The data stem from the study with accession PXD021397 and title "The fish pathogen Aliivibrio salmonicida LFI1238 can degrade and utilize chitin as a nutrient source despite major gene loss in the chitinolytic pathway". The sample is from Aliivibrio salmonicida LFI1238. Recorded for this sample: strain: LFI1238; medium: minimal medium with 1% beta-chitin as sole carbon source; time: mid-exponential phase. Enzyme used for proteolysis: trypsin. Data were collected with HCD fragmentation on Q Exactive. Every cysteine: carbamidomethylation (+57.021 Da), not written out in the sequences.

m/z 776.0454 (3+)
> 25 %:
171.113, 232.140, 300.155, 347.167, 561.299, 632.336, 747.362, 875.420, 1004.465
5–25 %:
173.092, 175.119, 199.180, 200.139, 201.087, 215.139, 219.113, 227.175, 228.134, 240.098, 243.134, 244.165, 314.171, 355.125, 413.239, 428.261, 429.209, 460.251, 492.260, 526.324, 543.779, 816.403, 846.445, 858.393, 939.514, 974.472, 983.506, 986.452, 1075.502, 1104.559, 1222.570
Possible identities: {"VAELLKDTSM(ox)FAEQDATIDGR": "99%"}
Share of listed intensity explained: 86% | Bond coverage: 15 of 20 | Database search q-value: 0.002 | Organism: Aliivibrio salmonicida | Neutral mass: 2325.114 Da | Specificity: one end was not made by the enzyme | Residues the ladder does not order: V1-A2, K6-M10
Peak assignments: b2 = 171.11; int AT = 173.09; y1 = 175.12; int LL-CO = 199.18; int AE = 201.09; int TI = 215.14; int FA = 219.11; int LL = 227.18; y2 = 232.14; int EL = 243.13; b3 = 300.16; int AEL = 314.17; y3 = 347.17; b4 = 413.24; y8-H2O²⁺ = 429.21; y4 = 460.25; b5 = 526.32; b10-H2O²⁺ = 543.78; y5 = 561.30; y6 = 632.34; y7 = 747.36; y8-NH3 = 858.39; y8 = 875.42; b9-H2O = 939.51; y9-H2O = 986.45; y9 = 1004.47; y10 = 1075.50; b10 = 1104.56; y11 = 1222.57